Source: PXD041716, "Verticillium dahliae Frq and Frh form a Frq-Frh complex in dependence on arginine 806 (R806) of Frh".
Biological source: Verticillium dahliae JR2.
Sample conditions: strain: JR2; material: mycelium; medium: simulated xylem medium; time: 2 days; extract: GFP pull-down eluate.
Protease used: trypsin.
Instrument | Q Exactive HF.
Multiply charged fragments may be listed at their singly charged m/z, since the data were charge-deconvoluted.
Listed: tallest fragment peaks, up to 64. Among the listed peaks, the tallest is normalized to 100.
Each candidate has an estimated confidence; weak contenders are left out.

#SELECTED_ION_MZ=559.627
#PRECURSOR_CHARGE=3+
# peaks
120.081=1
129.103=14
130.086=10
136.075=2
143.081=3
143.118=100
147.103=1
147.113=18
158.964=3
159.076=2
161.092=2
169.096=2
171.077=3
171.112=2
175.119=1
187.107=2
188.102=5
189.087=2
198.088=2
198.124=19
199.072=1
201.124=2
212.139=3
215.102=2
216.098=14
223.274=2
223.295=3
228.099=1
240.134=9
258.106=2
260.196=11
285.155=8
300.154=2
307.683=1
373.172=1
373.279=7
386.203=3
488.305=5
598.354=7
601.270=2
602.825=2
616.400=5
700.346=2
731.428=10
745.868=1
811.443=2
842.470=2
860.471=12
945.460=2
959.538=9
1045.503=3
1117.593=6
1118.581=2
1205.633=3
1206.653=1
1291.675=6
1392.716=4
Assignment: [Carbamidomethyl]-INTSSGTVEDKDILK, probability 0.85; or anything else, probability 0.15
Formula: C70H121N19O28 | Calculated mass: 1675.8628 Da | Matched intensity: 74% | Cleavages seen: 12 of 14 | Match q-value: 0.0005 | Source protein: DUF6699 domain-containing protein (BJF96_g31, A0A2J8EHD7) | Location: 61-75 | Taxon: Verticillium dahliae
Ions assigned: 147.113 (y1); 260.196 (y2); 373.279 (y3); 488.305 (y4); 616.400 (y5); 731.428 (y6); 860.471 (y7); 959.538 (y8); 602.825 (y11++); 1291.675 (y12); 1392.716 (y13); 171.112 (b1); 285.155 (b2); 386.203 (b3); 129.103 (y1-H2O); 130.086 (y1-NH3); 143.118 (a1); 159.076 (int. GT); 161.092 (int. TS-CO); 171.077 (int. TS-H2O); 188.102 (int. NT-CO); 189.087 (int. TS); 198.088 (int. NT-H2O); 201.124 (int. TV); 216.098 (int. NT); 373.172 (int. EDK)